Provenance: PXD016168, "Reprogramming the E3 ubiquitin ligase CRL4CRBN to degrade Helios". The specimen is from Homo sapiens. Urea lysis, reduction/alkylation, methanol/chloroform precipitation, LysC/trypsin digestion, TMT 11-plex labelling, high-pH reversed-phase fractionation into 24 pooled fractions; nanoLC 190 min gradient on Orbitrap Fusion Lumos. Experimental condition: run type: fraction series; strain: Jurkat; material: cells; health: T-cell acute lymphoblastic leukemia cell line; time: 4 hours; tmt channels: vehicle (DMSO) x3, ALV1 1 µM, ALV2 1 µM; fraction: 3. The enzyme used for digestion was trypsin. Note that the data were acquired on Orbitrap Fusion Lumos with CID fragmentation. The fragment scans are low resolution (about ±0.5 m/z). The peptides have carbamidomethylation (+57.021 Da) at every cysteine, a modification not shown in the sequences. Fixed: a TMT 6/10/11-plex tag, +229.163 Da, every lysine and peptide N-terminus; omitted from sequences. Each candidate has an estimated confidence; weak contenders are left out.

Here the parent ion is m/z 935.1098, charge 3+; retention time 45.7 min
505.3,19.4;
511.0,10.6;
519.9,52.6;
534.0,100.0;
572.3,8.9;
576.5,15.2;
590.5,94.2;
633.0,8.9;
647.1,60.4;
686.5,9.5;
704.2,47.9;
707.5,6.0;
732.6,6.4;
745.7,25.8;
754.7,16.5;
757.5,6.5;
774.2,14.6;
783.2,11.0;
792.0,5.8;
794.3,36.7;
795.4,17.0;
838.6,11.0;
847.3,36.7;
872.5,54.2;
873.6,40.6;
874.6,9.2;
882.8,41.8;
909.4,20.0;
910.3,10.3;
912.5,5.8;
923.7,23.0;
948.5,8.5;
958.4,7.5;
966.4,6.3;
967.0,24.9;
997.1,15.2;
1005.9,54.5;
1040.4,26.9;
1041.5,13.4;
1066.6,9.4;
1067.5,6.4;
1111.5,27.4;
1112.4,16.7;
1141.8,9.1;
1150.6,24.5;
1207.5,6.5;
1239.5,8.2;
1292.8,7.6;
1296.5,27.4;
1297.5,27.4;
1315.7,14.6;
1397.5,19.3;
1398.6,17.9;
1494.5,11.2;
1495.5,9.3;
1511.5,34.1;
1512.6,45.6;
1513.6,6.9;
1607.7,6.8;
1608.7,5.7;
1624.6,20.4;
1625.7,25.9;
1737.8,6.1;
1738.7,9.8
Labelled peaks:
m/z 505.3: y4+
m/z 707.5: y6+ +SD
m/z 794.3: y7+ +S
m/z 909.4: y8+ +D
m/z 1040.4: y9+ +M
m/z 1111.5: y10+ +A
m/z 1239.5: y11+ +Q
m/z 1296.5: y12+ +G
m/z 1397.5: y13+ +T
m/z 1511.5: y14+ +N
m/z 1624.6: y15+ +I
m/z 1737.8: y16+ +L
m/z 966.4: y18++ +GH
m/z 572.3: b4+
m/z 686.5: b5+ +N
m/z 757.5: b6+ +A
m/z 872.5: b7+ +D
m/z 1066.6: b9+ +GH
m/z 534.0: b9++
m/z 590.5: b10++ +L
m/z 1292.8: b11+ +I
m/z 647.1: b11++
m/z 704.2: b12++ +N
m/z 754.7: b13++ +T
m/z 783.2: b14++ +G
m/z 847.3: b15++ +Q
m/z 882.8: b16++ +A
m/z 1005.9: b18++ +MD
m/z 1207.5: b22++
m/z 1607.7: y15-NH3+
m/z 912.5: b8-NH3+
m/z 795.4: y7+ isotope
m/z 910.3: y8+ isotope
m/z 1041.5: y9+ isotope
m/z 1067.5: b9+ isotope
m/z 1112.4: y10+ isotope
m/z 1297.5: y12+ isotope
m/z 1398.6: y13+ isotope
m/z 1608.7: y15-NH3+ isotope
Proposed peptide: TAGINADGHLINTGQAMDSSDNSER
Confidence: 99%
PTMs: only the fixed ones
Molecular formula: C109[13C]4H184N35[15N]O45S
Calculated mass: 2802.3042 Da
Bond coverage: 17 of 24
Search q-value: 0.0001
Organism: Homo sapiens
Precursor neutral mass: 2802.308 Da
Residues whose order the peaks leave open: T1-I4, G8-H9, S20-D21, S23-R25